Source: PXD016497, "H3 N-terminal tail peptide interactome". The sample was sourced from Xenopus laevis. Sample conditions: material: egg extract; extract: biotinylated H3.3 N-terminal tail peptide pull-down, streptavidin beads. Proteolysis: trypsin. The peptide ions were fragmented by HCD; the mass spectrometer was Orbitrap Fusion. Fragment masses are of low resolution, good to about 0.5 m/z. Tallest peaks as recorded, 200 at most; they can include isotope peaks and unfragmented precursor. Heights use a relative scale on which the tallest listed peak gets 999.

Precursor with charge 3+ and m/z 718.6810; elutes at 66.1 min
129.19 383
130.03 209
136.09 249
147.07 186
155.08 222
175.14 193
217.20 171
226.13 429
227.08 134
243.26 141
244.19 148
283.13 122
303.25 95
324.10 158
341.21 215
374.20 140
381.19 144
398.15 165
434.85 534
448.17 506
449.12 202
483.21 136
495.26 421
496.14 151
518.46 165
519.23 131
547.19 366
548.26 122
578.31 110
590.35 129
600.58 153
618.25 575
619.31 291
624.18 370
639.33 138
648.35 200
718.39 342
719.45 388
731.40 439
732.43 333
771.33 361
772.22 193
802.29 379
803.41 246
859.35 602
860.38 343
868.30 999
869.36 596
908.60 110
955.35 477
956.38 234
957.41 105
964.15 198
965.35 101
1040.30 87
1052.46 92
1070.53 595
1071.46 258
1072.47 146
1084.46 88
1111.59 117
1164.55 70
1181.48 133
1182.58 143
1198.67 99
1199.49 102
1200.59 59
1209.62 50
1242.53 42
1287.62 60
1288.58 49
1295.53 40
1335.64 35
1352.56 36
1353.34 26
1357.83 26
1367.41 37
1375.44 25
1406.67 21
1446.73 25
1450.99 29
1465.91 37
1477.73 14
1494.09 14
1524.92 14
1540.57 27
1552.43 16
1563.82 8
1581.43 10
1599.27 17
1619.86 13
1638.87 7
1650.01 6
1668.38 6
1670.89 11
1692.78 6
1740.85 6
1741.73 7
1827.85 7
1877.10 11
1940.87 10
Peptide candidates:
1. YFHVAIAGPQDSPFEGGSFK (99%)
Chemical formula: C101H140N24O29; Theoretical neutral mass: 2153.0218 Da; Matched intensity: 62%; Bond coverage: 14 of 19; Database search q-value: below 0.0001; Taxon: Xenopus laevis; Measured neutral mass: 2153.021 Da
Fragment annotation: imm Y (136.09), y1 (147.07), a2 (283.13), y3 (381.19), y8^2+ (434.85), b3 (448.17), b3 13C (449.12), y5 (495.26), y5 13C (496.14), b4 (547.19), b4 13C (548.26), b11^2+ (600.58), b5 (618.25), b5 13C (619.31), y6 (624.18), y12-H2O^2+ (639.33), y12^2+ (648.35), b6 (731.40), y7 (771.33), y7 13C (772.22), b7 (802.29), b7 13C (803.41), b8 (859.35), b8 13C (860.38), y8 (868.30), y8 13C (869.36), y9 (955.35), y10 (1070.53), y10 13C (1071.46), b10 (1084.46), b11-H2O or y11-NH3 (1181.48), b11 (1199.49), b11 13C (1200.59), y12 (1295.53), y13-NH3 (1335.64), y13 (1352.56), y14-NH3 (1406.67)